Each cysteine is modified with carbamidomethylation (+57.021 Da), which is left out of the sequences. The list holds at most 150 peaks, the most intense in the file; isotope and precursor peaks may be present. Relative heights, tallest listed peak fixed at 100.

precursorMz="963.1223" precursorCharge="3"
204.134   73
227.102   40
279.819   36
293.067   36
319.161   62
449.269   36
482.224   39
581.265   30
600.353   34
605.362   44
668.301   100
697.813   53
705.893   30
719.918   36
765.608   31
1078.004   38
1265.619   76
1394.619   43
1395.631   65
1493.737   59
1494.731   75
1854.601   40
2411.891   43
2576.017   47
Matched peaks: 204.13 y2 +GK, 319.16 y3 +N[+0.9840], 482.22 y4 +Y, 668.30 y5 +W, 1394.62 y12, 697.81 y12^2, 605.36 b5, 1265.62 b11, 1493.74 b13 +ID, 227.10 PE internal, 1395.63 y12 13C, 1494.73 b13 13C
ID: KLSYITLDTDDIDPEGNETVWYN[+0.9840]GK 0.90
Calculated monoisotopic mass: 2886.3447 Da | Precursor error: +0.1 ppm | Intensity explained: 62% | Cleavages seen: 7 of 24 | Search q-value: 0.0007 | From protein: Dimethylglycine dehydrogenase, mitochondrial (DMGDH, A0A671VKX2) | Species: Sparus aurata

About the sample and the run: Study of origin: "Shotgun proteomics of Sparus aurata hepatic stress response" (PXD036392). Derived from Sparus aurata. Sample details: material: liver; trial: overcrowding; time: 54 days. Digestion was done with trypsin. MS used: Q Exactive.